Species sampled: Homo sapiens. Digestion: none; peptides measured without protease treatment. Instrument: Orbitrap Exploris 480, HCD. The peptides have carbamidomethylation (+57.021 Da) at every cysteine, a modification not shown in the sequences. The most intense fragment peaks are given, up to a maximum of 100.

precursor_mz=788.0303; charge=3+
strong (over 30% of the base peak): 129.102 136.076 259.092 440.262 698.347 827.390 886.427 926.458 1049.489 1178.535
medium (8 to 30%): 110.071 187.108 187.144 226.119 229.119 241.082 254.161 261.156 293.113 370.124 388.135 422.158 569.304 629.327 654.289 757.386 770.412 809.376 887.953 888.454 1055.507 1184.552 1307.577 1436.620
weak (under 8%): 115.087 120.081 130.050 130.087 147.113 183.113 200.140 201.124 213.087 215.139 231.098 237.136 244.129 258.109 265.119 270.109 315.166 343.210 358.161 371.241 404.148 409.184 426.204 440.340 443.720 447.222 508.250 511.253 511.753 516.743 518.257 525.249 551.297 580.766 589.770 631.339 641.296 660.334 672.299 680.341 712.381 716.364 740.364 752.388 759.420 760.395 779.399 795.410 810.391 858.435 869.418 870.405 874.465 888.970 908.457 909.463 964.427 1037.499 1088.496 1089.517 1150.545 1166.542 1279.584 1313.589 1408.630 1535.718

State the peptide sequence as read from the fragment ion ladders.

The neutral mass of the precursor (m/z 788.0303, 3+) is 2361.069 Da.

y fragments, read from the C-terminus, starting with one water and one proton (19.018):
y2 187.108: +168.090 = maybe A + P; order not shown
y3 343.210: +156.102 = R
y4 440.262: +97.052 = P
y5 569.304: +129.042 = E
y6 698.347: +129.043 = E
y7 827.390: +129.043 = E
y8 926.458: +99.068 = V
y9 1055.507: +129.049 = E
y10 1184.552: +129.045 = E
y11 1313.589: +129.037 = E
Remainder from the last y ion to MH+: 1048.49 = a gap of unknown composition

b ions: N-terminus first, starting mass one proton (1.007):
b2 215.139: +214.132 = maybe L/I + T; order not shown
b3 371.241: +156.102 = R
b5 629.327: +258.086 = a mass that would fit E + E
b6 757.386: +128.059 = Q
b7 886.427: +129.041 = E
b8 1049.489: +163.062 = Y
b9 1178.535: +129.046 = E
b10 1307.577: +129.042 = E
b11 1436.620: +129.043 = E

Reading, N- to C-terminus: (214.132 Da)R(258.086 Da)QEYEEEVEEEPR(168.090 Da) (unresolved stretches are given as masses).

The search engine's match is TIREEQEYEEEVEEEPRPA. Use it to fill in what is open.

TI weighs 214.132, for the gap of 214.132.
EE weighs 258.085, for the gap of 258.086.
PA weighs 168.090, for the gap of 168.090.
Total: 2361.061 Da calculated, 2361.069 Da from the precursor.

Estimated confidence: 99%
Peak identities: 440.26 [y4+], 827.39 [y7+], 886.43 [b7+], 136.08 [immonium Y], 698.35 [y6+], 926.46 [y8+], 1049.49 [b8+], 1178.54 [b9+], 259.09 [internal-EE], 1436.62 [b11+], 241.08 [internal-EE-H2O], 569.30 [y5+], 757.39 [b6+], 1055.51 [y9+], 1307.58 [b10+], 1184.55 [y10+], 187.11 [y2+], 187.14 [a2+], 293.11 [internal-EY], 254.16 [internal-PR], 809.38 [y7-H2O+], 629.33 [b5+], 422.16 [internal-EYE], 370.12 [internal-EEE-H2O], 229.12 [internal-EV], 654.29 [b10++], 388.14 [internal-EEE], 443.72 [b7++], 589.77 [b9++], 525.25 [b8++], 201.12 [internal-EV-CO], 858.44 [a7+], 215.14 [b2+], 231.10 [internal-EE-CO], 1408.63 [a11+], 265.12 [internal-EY-CO], 1313.59 [y11+], 1037.50 [y9-H2O+], 680.34 [y6-H2O+], 1279.58 [a10+], 358.16 [internal-EEV], 343.21 [y3+], 1150.55 [a9+], 580.77 [b9-H2O++], 909.46 [y8-H2O+ 13C], 371.24 [b3+], 1088.50 [b17++], 315.17 [b5++], 908.46 [y8-H2O+], 551.30 [y5-H2O+], 258.11 [internal-EQ], 1166.54 [y10-H2O+], 404.15 [internal-EYE-H2O], 740.36 [b6-NH3+]